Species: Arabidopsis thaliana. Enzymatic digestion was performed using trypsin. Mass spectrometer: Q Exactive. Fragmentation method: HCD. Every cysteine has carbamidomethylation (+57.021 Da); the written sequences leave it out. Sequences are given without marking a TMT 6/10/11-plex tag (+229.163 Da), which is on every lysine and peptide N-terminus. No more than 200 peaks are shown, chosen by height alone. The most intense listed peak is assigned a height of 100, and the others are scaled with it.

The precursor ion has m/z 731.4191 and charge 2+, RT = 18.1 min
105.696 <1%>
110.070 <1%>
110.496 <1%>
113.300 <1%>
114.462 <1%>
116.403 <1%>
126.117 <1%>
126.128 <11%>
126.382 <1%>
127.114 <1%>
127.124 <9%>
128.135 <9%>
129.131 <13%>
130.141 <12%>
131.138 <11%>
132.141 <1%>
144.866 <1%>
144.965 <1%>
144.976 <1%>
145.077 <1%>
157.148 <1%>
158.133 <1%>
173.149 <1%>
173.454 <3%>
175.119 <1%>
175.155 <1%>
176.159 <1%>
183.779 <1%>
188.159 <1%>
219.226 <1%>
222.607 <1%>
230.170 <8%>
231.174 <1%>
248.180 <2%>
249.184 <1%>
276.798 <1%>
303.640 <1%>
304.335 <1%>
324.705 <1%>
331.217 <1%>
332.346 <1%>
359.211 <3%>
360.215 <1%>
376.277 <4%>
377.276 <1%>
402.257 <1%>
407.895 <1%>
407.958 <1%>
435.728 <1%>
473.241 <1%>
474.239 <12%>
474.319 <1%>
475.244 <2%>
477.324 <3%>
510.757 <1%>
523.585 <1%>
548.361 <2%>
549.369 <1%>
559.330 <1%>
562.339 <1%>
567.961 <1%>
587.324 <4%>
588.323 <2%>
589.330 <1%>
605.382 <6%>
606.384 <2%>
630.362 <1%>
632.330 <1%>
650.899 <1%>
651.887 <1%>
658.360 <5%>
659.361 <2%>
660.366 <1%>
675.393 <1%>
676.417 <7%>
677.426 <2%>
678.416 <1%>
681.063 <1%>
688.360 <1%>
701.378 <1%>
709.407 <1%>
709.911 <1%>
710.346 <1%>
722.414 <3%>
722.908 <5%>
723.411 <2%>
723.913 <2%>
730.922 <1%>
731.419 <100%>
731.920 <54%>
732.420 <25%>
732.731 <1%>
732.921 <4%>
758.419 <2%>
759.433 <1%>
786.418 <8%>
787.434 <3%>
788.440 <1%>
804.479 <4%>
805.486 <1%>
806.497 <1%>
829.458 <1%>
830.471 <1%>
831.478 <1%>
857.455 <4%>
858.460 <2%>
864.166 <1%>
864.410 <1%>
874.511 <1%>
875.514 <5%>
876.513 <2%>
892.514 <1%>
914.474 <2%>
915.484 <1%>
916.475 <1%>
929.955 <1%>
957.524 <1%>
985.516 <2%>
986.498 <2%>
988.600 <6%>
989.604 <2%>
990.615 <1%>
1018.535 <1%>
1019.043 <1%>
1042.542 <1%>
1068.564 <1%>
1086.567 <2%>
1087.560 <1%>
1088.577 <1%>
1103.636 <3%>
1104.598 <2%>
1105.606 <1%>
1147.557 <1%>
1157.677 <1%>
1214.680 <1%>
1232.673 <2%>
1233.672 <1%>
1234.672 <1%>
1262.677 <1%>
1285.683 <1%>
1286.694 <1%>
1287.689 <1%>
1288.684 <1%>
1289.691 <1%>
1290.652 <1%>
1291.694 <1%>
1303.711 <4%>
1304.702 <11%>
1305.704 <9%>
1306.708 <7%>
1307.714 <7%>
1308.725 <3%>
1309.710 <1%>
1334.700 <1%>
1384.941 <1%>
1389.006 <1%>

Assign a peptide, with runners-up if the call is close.
1. EDLAQAGATK | 0.99

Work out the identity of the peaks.
376.277: y1, 477.324: y2, 548.361: y3, 605.382: y4, 676.417: y5, 804.479: y6, 875.514: y7, 988.600: y8, 1103.636: y9, 359.211: b1, 474.239: b2, 587.324: b3, 658.360: b4, 786.418: b5, 857.455: b6, 914.474: b7, 985.516: b8, 1086.567: b9, 1068.564: b9-18, 331.217: a1, 559.330: a3, 630.362: a4, 829.458: a6, 957.524: a8, 722.414: precursor-18^2, 722.908: precursor-17^2, 731.419: precursor^2, 230.170: cleaved tag, 126.117: tag reporter, 126.128: tag reporter, 127.124: tag reporter, 128.135: tag reporter, 129.131: tag reporter, 130.141: tag reporter, 131.138: tag reporter, 132.141: tag reporter+i, 231.174: cleaved tag+i, 360.215: b1+i, 475.244: b2+i, 549.369: y3+i, 588.323: b3+i, 589.330: b3+2i, 606.384: y4+i, 659.361: b4+i, 660.366: b4+2i, 677.426: y5+i, 723.411: precursor-17^2+i, 723.913: precursor-17^2+2i, 731.920: precursor^2+i, 732.420: precursor^2+2i, 732.921: precursor^2+3i, 805.486: y6+i, 858.460: b6+i, 876.513: y7+i, 915.484: b7+i, 989.604: y8+i, 990.615: y8+2i